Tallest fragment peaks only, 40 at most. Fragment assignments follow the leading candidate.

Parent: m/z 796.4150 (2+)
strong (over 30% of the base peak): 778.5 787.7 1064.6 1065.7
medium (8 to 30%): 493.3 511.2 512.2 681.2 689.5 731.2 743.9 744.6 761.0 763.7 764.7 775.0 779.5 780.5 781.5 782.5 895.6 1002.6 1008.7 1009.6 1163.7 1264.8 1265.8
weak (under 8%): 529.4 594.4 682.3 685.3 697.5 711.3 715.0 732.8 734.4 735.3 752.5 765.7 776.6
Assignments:
y6 594.4
y7 681.2
y9 895.6
y10 1008.7
y15 2+ 732.8
b7 697.5
y8-H2O 776.6
b8-NH3 781.5
prec-H2O 2+ 787.7
y7 M+1 682.3
Possible sequences:
* QAAEAILTLSSTSN(+0.98)GK: 0.35
* something else: 0.65
Precursor neutral mass: 1590.815 Da

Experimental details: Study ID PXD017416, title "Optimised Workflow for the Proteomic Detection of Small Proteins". Organism of origin: Bacillus subtilis subsp. subtilis str. 168. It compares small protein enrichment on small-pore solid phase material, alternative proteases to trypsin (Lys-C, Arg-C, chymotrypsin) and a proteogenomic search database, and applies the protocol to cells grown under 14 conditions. Sample conditions: strain: 168 trp+; material: cells (intracellular proteins); extract: Lys-C digest; method: LTQ Orbitrap Elite, CID. Enzyme used for proteolysis: trypsin. Dissociation method: CID. Fragment m/z values are accurate only to about 0.5.